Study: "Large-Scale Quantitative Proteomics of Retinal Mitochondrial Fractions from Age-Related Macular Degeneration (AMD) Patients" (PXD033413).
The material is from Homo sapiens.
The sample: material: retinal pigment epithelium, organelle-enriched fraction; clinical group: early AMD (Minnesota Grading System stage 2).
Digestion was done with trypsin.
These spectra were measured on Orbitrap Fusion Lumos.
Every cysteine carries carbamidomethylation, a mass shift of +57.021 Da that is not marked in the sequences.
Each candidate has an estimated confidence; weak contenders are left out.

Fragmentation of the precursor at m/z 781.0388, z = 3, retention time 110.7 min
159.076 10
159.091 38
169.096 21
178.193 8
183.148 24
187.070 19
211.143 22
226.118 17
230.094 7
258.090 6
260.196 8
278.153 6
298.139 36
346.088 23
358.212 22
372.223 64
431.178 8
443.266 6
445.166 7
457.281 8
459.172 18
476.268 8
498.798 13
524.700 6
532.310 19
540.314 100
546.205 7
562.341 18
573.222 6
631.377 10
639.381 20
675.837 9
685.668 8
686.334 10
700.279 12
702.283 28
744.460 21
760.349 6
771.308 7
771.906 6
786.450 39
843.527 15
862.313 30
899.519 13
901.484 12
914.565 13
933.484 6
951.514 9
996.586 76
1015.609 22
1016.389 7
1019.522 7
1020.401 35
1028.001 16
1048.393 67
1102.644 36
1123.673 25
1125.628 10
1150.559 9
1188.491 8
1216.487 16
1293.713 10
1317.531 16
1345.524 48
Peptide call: WREDDCWPAEPLFVPAPGAK
Probability correct: 99%
Modifications: only the fixed ones | Calculated mass: 2340.0997 Da | Precursor error: -2.2 ppm | Explained intensity: 63% | Bond coverage: 10 of 19 | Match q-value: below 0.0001 | From protein: Beta,beta-carotene 15,15'-dioxygenase (BCO1, Q9HAY6) | Position in protein: 448-467 | Stretches of unproven order: W1-D5, P11-L12, P15-A16, P17-K20
Assignments: Imm-W (159.091), int(PA) (169.096), int(PL-CO) (183.148), int(PL) (211.143), int(APG) (226.118), int(PAE) (298.139), int(PLF) (358.212), y4 (372.223), int(PLFV) (457.281), y10^2+ (498.798), b7^2+ (524.700), y6 (540.314), b8^2+ (573.222), y7 (639.381), b5 (702.283), y8 (786.450), b6 (862.313), y10 (996.586), a7 (1020.401), b7 (1048.393), y11 (1125.628), a9 (1188.491), b9 (1216.487), y13 (1293.713), a10 (1317.531), b10 (1345.524)